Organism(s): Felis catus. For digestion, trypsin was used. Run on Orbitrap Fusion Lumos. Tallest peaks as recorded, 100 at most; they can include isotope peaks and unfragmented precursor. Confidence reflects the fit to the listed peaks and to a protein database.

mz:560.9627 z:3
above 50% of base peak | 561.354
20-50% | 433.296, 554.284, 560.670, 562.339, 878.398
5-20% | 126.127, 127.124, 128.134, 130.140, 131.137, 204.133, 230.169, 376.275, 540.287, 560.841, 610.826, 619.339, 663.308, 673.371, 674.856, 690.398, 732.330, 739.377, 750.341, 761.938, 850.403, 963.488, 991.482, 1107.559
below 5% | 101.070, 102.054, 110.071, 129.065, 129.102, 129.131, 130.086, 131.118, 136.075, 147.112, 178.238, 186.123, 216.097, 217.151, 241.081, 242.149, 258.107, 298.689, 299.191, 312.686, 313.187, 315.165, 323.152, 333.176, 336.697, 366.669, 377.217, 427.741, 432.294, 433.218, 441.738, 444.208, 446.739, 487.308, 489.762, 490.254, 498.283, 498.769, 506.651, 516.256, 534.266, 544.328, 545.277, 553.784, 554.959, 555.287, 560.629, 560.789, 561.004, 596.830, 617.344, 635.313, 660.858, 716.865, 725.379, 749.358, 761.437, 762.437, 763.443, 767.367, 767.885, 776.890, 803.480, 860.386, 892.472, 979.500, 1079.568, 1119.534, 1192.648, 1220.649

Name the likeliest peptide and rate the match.
#1 REFTESQLQEGK[+229.1629] (confident, 99%)

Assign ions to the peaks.
101.07 Q immonium, 102.05 E immonium, 126.13 tag reporter, 127.12 tag reporter, 128.13 tag reporter, 129.13 tag reporter, 130.14 tag reporter, 131.14 tag reporter, 217.15 y2++, 230.17 cleaved tag, 323.15 b5-H2O++, 336.70 y4-H2O++, 366.67 b6-H2O++, 376.28 y1, 433.22 b3, 433.30 y2, 516.26 b4-H2O, 534.27 b4, 544.33 y3-H2O, 554.96 p-H2O+++, 635.31 a5, 663.31 b5, 673.37 y4-NH3, 690.40 y4, 732.33 b6-H2O, 750.34 b6, 803.48 y5, 850.40 a7, 860.39 b7-H2O, 878.40 b7, 963.49 a8, 991.48 b8, 1119.53 b9

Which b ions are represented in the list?
b3, b4, b5, b6, b7, b8 and b9.

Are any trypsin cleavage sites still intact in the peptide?
1 left uncut: after R1.